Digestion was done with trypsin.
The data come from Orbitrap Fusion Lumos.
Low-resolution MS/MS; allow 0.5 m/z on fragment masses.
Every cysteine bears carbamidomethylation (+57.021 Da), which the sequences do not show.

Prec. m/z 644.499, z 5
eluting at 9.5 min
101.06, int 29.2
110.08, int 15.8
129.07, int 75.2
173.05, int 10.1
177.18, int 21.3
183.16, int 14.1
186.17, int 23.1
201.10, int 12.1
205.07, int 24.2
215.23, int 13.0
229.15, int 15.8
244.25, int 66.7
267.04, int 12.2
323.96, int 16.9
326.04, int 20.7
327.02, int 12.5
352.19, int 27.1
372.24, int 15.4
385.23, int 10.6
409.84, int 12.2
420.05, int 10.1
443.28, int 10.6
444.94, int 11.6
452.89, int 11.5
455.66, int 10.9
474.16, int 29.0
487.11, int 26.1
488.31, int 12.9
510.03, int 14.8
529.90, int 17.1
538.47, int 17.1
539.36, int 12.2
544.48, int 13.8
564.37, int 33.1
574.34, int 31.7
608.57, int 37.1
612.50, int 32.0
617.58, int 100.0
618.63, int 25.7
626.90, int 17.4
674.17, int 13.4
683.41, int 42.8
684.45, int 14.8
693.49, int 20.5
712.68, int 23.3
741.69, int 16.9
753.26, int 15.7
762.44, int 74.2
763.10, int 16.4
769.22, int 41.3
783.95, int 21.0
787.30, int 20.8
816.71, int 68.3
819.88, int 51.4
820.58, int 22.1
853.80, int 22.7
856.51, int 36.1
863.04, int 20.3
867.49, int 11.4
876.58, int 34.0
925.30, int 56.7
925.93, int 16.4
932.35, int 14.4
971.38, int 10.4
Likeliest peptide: AGQDTGLEHGFEKPLDSAMSAEEDTDVRGR, confident
Mods: none | Elemental formula: C132H208N40O52S | Calculated monoisotopic mass: 3217.4582 Da | Explained intensity: 38% | Bonds covered: 11 of 29 | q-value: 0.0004 | Precursor neutral mass: 3217.459 Da
Assignments: 101.06 [a2], 110.08 [immonium H], 129.07 [b2], 229.15 [a3], 244.25 [y4++], 372.24 [b4], 409.84 [y7++], 487.11 [y4], 574.34 [y10++], 683.41 [y12++], 762.44 [y14++], 816.71 [y22+++], 819.88 [y15++], 876.58 [y16++], 925.30 [y17++]